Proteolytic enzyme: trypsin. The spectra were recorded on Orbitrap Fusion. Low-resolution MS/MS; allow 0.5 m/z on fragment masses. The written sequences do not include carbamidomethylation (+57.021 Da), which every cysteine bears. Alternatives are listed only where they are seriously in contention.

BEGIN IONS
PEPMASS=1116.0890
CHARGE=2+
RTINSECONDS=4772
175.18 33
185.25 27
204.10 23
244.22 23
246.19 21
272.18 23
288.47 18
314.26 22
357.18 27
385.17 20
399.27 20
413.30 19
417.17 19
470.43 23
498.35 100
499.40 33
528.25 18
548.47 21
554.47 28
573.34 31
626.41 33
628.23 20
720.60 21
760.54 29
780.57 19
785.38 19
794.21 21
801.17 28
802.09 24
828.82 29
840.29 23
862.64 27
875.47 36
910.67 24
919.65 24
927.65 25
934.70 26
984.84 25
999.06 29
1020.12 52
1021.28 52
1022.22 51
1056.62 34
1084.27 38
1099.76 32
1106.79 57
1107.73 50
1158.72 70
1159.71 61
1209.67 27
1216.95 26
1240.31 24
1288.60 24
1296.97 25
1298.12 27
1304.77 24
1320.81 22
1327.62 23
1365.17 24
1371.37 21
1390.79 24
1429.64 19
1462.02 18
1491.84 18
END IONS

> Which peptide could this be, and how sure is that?
LVADVGANTSSGNAVDYVPILR, 99%

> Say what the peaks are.
y1 175.18
y6 760.54
y7 875.47
y10 1159.71
y13 1390.79
y14 1491.84
b4 399.27
b7 626.41
a2 185.25
a5 470.43
y4 or b5 498.35
prec-18^2 1106.79

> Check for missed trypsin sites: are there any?
No, none.

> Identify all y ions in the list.
y1, y6, y7, y10, y13 and y14.

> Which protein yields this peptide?
Cytochrome P450 81D1 (CYP81D1, Q9FG65), residues 218 to 239 (shared; other genes: 2).